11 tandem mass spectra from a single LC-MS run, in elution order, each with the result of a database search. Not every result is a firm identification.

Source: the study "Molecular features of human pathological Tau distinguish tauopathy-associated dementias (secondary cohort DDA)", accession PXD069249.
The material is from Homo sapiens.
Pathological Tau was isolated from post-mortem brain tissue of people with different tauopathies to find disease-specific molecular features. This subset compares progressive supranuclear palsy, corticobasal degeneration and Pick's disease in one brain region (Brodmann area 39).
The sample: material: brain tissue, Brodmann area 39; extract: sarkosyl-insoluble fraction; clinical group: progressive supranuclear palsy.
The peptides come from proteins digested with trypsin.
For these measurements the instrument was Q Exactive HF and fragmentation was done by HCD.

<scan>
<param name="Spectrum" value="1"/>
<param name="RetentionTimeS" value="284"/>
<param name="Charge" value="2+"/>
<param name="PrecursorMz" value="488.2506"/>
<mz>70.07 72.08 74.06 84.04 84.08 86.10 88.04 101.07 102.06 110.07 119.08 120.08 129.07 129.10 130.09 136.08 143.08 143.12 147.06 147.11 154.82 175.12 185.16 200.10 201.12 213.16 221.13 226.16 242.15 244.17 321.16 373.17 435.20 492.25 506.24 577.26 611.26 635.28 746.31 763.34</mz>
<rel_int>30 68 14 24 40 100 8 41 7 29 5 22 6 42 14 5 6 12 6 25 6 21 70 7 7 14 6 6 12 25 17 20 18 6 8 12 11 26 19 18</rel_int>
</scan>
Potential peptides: {"VLQEANC[+71.0371]K": 0.99}
Calculated mass: 974.4855 Da
Precursor mass error: +1.2 ppm
Neutral mass: 974.487 Da
Peaks accounted for: 86.10 imm(L/I) | 185.16 a2+ | 72.08 imm(V) | 129.10 y1-H2O+ | 101.07 imm(Q) | 84.08 imm(K-NH3) | 635.28 y5+ | 147.11 y1+ | 84.04 imm(E-H2O) | 373.17 y6-H2O++ | 746.31 y6-NH3+ | 763.34 y6+ | 435.20 y3+ | 321.16 y2+ | 130.09 y1-NH3+ | 213.16 b2+ | 242.15 int(LQ) | 506.24 y4+ | 102.06 imm(E)

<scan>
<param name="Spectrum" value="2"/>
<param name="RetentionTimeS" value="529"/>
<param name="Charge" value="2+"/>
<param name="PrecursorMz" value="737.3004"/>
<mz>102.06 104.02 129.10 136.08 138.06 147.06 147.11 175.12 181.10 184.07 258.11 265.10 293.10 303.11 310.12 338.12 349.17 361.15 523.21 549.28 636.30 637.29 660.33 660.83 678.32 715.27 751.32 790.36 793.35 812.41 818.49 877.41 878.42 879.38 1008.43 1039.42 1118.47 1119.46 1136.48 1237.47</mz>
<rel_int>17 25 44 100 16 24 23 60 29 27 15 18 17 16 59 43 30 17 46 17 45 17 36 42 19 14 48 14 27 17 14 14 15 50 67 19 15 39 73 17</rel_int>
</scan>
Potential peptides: {"YC[+71.0371]QEQDLC[+71.0371]C[+71.0371]R": 0.99}
Calculated mass: 1472.5847 Da
Precursor mass error: +1.1 ppm
Neutral mass: 1472.586 Da
Peaks accounted for: 136.08 imm(Y) | 1136.48 y8+ | 1008.43 y7+ | 175.12 y1+ | 310.12 a2+ | 879.38 y6+ | 751.32 y5+ | 523.21 y3+ | 636.30 y4+ | 338.12 b2+ | 1119.46 y8-NH3+ | 349.17 y2+ | 102.06 imm(E) | 303.11 int(C[+71.0371]Q) | 1118.47 y8-H2O+ | 258.11 int(QE)

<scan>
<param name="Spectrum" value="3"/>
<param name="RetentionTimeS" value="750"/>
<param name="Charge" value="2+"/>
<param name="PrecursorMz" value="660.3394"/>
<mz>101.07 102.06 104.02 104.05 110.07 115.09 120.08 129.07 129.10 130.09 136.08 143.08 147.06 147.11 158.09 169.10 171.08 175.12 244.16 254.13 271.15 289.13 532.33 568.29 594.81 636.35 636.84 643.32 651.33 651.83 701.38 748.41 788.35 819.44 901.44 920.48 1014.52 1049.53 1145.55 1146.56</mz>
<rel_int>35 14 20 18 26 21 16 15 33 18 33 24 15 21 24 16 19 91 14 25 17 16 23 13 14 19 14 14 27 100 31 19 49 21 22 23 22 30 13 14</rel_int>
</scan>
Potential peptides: {"NRETASELLMR": 0.99}
Calculated mass: 1318.6663 Da
Precursor mass error: -1.6 ppm
Neutral mass: 1318.664 Da
Peaks accounted for: 651.83 p-NH3++ | 175.12 y1+ | 788.35 b7+ | 1049.53 y9+ | 651.33 p-H2O++ | 254.13 b2-NH3+ | 158.09 y1-NH3+ | 532.33 y4+ | 920.48 y8+ | 901.44 b8+ | 1014.52 b9+ | 819.44 y7+ | 748.41 y6+ | 104.05 imm(M) | 271.15 b2+ | 289.13 y2-NH3+ | 102.06 imm(E) | 594.81 y10-NH3++ | 1146.56 b10+ isotope | 1145.55 b10+

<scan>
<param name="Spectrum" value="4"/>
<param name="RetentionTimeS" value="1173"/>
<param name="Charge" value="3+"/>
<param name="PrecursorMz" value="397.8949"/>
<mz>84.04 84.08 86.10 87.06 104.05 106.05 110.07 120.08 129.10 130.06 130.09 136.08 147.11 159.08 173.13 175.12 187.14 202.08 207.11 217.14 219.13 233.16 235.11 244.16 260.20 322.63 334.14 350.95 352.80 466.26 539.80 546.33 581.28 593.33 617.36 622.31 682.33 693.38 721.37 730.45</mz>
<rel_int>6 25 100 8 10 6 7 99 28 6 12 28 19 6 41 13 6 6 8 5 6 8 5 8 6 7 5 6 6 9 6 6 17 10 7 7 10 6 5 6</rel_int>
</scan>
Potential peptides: {"LFSNLKDNLK": 0.99}
Calculated mass: 1190.6659 Da
Precursor mass error: -2.6 ppm
Neutral mass: 1190.663 Da
Peaks accounted for: 86.10 imm(L/I) | 120.08 imm(F) | 129.10 y1-H2O+ | 84.08 imm(K-NH3) | 147.11 y1+ | 130.09 y1-NH3+ | 466.26 y8++ | 207.11 int(FS-CO) | 233.16 a2+ | 87.06 imm(N) | 617.36 y5+ | 539.80 y9++ | 202.08 int(SN) | 260.20 y2+ | 730.45 y6+ | 235.11 int(FS)

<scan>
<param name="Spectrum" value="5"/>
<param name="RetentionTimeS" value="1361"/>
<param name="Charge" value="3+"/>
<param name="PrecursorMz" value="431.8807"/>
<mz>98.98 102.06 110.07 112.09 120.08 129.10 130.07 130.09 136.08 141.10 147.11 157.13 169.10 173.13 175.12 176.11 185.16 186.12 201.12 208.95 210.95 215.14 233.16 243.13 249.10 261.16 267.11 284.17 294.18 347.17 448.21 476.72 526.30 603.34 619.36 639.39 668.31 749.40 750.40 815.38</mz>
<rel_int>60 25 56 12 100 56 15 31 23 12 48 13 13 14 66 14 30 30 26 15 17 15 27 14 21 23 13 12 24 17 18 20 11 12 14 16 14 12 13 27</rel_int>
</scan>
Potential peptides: {"LVEHFC[+71.0371]AEFK": 0.99}
Calculated mass: 1292.6223 Da
Precursor mass error: -1.6 ppm
Neutral mass: 1292.620 Da
Peaks accounted for: 120.08 imm(F) | 110.07 imm(H) | 129.10 y1-H2O+ | 147.11 y1+ | 130.09 y1-NH3+ | 185.16 a2+ | 815.38 y6+ | 102.06 imm(E) | 294.18 y2+ | 476.72 y7++ | 668.31 y5+

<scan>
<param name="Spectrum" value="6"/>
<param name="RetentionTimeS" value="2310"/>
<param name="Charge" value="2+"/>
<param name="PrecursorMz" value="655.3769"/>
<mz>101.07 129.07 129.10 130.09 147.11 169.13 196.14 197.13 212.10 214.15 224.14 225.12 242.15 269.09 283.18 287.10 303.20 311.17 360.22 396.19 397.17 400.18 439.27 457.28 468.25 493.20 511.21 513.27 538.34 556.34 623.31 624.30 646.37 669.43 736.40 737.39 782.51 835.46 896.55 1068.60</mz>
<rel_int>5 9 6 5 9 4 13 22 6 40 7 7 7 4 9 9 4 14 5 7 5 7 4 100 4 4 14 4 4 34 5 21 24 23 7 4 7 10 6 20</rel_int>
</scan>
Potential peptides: {"QIGDNLIVPGGVK": 0.99}
Calculated mass: 1308.7402 Da
Precursor mass error: -0.7 ppm
Neutral mass: 1308.739 Da
Peaks accounted for: 457.28 y5+ | 214.15 a2+ | 556.34 y6+ | 646.37 p-H2O++ | 669.43 y7+ | 197.13 int(VP) | 624.30 b6-NH3+ | 1068.60 y11+ | 311.17 int(VPGG) | 511.21 b5-NH3+ | 835.46 b8-H2O+ | 147.11 y1+ | 287.10 int(GDN) | 736.40 b7-H2O+ | 400.18 int(IGDN) | 782.51 y8+ | 396.19 b4-H2O+ | 224.14 b2-H2O+ | 242.15 b2+ | 225.12 b2-NH3+ | 896.55 y9+ | 129.10 y1-H2O+ | 212.10 int(PGG) | 623.31 b6-H2O+ | 360.22 y4+ | 101.07 a1+ | 130.09 y1-NH3+ | 397.17 b4-NH3+ | 303.20 y3+ | 169.13 int(VP-CO)

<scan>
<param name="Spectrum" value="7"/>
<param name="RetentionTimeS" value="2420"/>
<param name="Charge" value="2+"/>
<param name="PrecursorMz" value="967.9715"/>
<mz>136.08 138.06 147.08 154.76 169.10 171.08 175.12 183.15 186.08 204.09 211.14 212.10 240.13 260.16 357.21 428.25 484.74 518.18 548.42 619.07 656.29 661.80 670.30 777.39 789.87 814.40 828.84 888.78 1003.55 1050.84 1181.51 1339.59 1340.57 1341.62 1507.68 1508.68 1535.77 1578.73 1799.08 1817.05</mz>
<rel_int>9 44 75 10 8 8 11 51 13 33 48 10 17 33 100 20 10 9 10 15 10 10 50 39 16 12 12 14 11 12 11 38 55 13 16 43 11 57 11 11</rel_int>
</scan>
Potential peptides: {"WLNVHYHC[+71.0371]SGAPAAPLQ": 0.90}
Calculated mass: 1933.9257 Da
Precursor mass error: +1.4 ppm
Neutral mass: 1933.928 Da
Peaks accounted for: 357.21 y3+ | 147.08 y1+ | 1578.73 b14+ | 183.15 int(PL-CO) | 670.30 b11++ | 211.14 int(PL) | 1339.59 b11+ | 260.16 y2+ | 428.25 y4+ | 240.13 int(APA) | 1507.68 b13+ | 789.87 b14++ | 661.80 b11-NH3++ | 136.08 imm(Y) | 169.10 int(AP)

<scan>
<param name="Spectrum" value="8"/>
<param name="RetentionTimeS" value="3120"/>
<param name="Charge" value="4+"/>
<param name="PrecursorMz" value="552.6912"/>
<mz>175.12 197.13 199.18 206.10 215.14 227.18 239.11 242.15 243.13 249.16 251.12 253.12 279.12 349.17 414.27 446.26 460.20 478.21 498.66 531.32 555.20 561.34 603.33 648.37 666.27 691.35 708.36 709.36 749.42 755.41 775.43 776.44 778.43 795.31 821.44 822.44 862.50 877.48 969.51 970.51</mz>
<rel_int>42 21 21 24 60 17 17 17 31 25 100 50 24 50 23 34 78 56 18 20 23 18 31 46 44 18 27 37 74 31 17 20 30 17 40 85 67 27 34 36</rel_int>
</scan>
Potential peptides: no confident match
Neutral mass: 2206.736 Da

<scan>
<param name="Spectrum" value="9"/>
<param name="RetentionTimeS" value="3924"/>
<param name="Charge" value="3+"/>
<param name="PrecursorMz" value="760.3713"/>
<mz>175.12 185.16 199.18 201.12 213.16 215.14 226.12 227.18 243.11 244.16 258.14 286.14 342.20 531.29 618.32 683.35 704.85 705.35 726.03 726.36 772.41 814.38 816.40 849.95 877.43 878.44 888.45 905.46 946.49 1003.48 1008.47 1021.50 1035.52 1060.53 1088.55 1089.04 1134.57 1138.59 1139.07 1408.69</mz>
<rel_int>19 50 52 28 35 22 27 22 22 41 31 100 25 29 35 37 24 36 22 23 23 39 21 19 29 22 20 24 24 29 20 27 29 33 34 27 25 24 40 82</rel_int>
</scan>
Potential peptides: {"DGLLENQTPEFFQDVC[+71.0371]KPK": 0.90}
Calculated mass: 2278.0940 Da
Precursor mass error: -0.8 ppm
Neutral mass: 2278.092 Da
Peaks accounted for: 286.14 b3+ | 1408.69 y11+ | 244.16 y2+ | 705.35 y11++ isotope | 258.14 a3+ | 1035.52 y8+ | 704.85 y11++ | 888.45 y7+

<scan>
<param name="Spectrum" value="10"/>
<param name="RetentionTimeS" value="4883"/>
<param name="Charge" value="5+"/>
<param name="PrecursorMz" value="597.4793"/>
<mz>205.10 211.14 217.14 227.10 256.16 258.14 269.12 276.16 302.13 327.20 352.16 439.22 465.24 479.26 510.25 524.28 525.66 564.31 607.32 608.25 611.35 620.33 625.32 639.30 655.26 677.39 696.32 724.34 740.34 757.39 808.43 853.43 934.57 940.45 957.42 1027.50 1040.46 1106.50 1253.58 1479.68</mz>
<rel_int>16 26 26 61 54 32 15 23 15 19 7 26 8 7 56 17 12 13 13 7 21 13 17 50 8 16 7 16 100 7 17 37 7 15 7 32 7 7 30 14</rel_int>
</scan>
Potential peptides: none found
Neutral mass: 2982.360 Da

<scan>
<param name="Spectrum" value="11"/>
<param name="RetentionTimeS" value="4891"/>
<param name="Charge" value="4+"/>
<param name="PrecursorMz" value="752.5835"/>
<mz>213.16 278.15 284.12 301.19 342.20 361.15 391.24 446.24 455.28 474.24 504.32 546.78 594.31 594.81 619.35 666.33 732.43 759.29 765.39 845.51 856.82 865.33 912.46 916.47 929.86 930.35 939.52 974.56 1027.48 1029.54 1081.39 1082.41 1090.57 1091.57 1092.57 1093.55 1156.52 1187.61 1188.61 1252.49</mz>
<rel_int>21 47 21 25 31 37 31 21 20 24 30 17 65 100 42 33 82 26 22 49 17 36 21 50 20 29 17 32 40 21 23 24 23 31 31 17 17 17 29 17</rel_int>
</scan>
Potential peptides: no reliable match
Neutral mass: 3006.305 Da